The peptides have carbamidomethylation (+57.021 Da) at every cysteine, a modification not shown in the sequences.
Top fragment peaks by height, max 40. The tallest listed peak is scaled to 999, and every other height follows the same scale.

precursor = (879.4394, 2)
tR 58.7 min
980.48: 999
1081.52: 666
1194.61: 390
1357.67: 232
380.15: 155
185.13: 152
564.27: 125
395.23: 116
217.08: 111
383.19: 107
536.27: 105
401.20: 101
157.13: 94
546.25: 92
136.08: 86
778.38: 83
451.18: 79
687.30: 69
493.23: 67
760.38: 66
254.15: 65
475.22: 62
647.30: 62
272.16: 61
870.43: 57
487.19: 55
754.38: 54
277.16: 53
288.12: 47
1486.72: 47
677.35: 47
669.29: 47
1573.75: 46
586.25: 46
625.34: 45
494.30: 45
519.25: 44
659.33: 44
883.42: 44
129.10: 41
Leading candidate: LASEYLTPEEMVTFK
Reliability: 0.99
Monoisotopic mass: 1756.8593 Da | Precursor error: +2.8 ppm | Cleavages seen: 11 of 14 | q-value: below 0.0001 | Neutral mass: 1756.864 Da | Order not shown by the fragments: L1-A2, T13-K15
What each peak is: 980.48 y(8) | 1081.52 y(9) | 1194.61 y(10) | 1357.67 y(11) | 380.15 SEY internal | 185.13 b(2) | 564.27 b(5) | 395.23 y(3) | 217.08 SE internal | 383.19 b(4)-18 | 536.27 a(5) | 401.20 b(4) | 157.13 a(2) | 546.25 b(5)-18 | 136.08 imm Y | 451.18 ASEY internal | 493.23 SEYL internal | 760.38 b(7)-18 | 254.15 b(3)-18 | 272.16 b(3) | 870.43 precursor-18^2 | 487.19 PEEM internal | 754.38 y(6) | 277.16 y(2)-17 | 288.12 ASE internal | 1486.72 y(12) | 677.35 b(6) | 1573.75 y(13) | 586.25 PEEMV internal | 625.34 y(5) | 494.30 y(4) | 883.42 y(7) | 129.10 y(1)-18

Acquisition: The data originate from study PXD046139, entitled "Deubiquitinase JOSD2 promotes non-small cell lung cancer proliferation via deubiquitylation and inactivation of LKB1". This sample is of Homo sapiens origin. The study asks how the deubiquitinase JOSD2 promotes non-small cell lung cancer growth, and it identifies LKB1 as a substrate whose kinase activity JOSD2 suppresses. Sample conditions: material: cell lysate affinity pull-down. Protease used: trypsin. The mass spectrometer used was Q Exactive Plus, with HCD as the fragmentation method.